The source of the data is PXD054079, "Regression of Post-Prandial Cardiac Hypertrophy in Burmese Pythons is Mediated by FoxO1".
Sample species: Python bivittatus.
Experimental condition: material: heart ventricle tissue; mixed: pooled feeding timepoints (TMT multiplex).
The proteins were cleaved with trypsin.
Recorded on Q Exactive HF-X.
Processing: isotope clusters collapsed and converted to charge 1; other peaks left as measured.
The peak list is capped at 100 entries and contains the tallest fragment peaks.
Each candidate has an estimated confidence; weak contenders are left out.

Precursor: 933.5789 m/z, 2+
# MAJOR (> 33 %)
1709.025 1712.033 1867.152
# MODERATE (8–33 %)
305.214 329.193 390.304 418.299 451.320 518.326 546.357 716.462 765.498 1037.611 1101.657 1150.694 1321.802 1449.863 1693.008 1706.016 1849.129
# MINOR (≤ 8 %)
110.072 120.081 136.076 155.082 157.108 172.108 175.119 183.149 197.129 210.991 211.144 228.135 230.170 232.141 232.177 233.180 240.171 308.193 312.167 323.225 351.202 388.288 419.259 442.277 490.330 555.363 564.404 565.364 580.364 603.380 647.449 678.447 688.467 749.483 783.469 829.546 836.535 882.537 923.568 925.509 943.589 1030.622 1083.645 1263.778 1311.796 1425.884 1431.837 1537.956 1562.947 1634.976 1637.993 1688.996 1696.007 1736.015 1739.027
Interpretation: (+304.21)-LQGLLNSAPLLLPGR
Conf.: 0.60
Other contenders: (+304.21)-LQGILNSAPLLLPGR (0.35)
The I/L forms fit the peaks equally well.
Neutral mass: 1865.143 Da
Annotation for the first candidate: 157.108 [y1-H2O] | 175.119 [y1] | 232.141 [y2] | 305.214 [intact tag] | 312.167 [y3-NH3] | 329.193 [y3] | 390.304 [a1] | 418.299 [b1] | 442.277 [y4] | 546.357 [b2] | 555.363 [y5] | 603.380 [b3] | 688.467 [a4] | 716.462 [b4] | 765.498 [y7] | 829.546 [b5] | 836.535 [y8] | 923.568 [y9] | 943.589 [b6] | 1030.622 [b7] | 1037.611 [y10] | 1083.645 [b8-H2O] | 1101.657 [b8] | 1150.694 [y11] | 1263.778 [y12] | 1311.796 [b10] | 1431.837 [y14-NH3] | 1537.956 [b12]